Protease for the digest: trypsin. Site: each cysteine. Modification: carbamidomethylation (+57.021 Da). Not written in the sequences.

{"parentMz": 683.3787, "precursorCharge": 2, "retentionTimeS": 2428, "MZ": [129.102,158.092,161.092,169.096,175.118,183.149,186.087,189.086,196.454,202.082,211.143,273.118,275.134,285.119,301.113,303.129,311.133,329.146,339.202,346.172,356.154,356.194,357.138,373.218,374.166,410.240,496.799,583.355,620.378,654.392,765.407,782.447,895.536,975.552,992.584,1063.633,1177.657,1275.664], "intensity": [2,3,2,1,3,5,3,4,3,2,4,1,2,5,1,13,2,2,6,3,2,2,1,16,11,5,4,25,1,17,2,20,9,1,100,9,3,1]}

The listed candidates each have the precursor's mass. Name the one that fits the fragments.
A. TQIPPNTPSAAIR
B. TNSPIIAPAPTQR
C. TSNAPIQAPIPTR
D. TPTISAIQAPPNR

Option C: TSNAPIQAPIPTR. A count of matched b and y ions gives 1 for A, 3 for B, 13 for C and 1 for D.

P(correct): 99%
What each peak is: y1-NH3 158.092; a2 161.092; internal-AP 169.096; y1 175.118; internal-PI-CO 183.149; internal-NA 186.087; b2 189.086; internal-SN 202.082; internal-PI 211.143; internal-SNA 273.118; a3 275.134; b3-H2O 285.119; b3 303.129; internal-PIQ 339.202; a4 346.172; b4-H2O 356.154; y3-NH3 356.194; b4-NH3 357.138; y3 373.218; b4 374.166; internal-APIQ 410.240; y9++ 496.799; y5 583.355; internal-PIQAPI 620.378; y6 654.392; y7 782.447; y8 895.536; y9-NH3 975.552; y9 992.584; y10 1063.633; y11 1177.657